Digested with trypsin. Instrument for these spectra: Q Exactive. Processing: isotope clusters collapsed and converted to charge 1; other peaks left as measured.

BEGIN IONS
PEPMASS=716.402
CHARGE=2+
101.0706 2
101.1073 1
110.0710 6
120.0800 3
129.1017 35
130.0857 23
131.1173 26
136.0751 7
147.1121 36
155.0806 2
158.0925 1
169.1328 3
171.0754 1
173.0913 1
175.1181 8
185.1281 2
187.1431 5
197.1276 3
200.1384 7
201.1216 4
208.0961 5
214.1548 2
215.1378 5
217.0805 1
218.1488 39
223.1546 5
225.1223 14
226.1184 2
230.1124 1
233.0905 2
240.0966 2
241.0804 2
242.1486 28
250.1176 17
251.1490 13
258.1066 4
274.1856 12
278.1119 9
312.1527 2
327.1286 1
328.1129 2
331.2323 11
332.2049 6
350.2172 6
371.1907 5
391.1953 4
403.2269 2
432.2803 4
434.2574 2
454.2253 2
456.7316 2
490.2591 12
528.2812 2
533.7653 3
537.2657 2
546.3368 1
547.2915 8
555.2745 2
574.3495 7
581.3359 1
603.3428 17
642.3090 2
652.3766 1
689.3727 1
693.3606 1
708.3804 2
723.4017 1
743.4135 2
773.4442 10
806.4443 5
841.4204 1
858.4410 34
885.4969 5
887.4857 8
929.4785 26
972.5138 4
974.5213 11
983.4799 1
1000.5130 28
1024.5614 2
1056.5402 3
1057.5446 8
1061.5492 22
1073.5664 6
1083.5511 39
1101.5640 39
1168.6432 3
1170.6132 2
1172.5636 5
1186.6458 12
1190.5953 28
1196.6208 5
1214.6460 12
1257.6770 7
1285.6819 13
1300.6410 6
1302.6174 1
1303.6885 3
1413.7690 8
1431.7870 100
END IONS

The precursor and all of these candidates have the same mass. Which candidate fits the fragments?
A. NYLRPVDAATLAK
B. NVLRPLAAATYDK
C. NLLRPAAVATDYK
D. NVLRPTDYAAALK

The answer is A, NYLRPVDAATLAK.

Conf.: 0.99
What each peak is:
| m/z | ion |
|---|---|
| 1431.7870 | p |
| 218.1488 | y2 |
| 1101.5640 | b10 |
| 1083.5511 | b10-H2O |
| 147.1121 | y1 |
| 129.1017 | y1-H2O |
| 858.4410 | b7 |
| 1000.5130 | b9 |
| 929.4785 | b8 |
| 130.0857 | y1-NH3 |
| 250.1176 | a2 |
| 1285.6819 | b12 |
| 1186.6458 | a11 |
| 1214.6460 | b11 |
| 331.2323 | y3 |
| 278.1119 | b2 |
| 547.2915 | b4 |
| 136.0751 | imm Y |
| 574.3495 | y6 |
| 200.1384 | y2-H2O |
| 1073.5664 | a10 |
| 885.4969 | y9 |
| 215.1378 | int(TL) |
| 187.1431 | int(TL-CO) |
| 432.2803 | y4 |
| 972.5138 | a9 |
| 201.1216 | y2-NH3 |
| 258.1066 | int(DAA) |
| 391.1953 | b3 |
| 169.1328 | int(PV-CO) |
| 197.1276 | int(PV) |
| 155.0806 | int(AT-H2O) |
| 312.1527 | int(PVD) |
| 456.7316 | b8-NH3++ |
| 743.4135 | b6 |
| 185.1281 | int(LA) |
| 454.2253 | int(PVDAA) |
| 555.2745 | int(PVDAAT) |
| 841.4204 | b7-NH3 |
| 101.1073 | imm K |
| 173.0913 | int(AT) |
| 689.3727 | y7 |
| 983.4799 | b9-NH3 |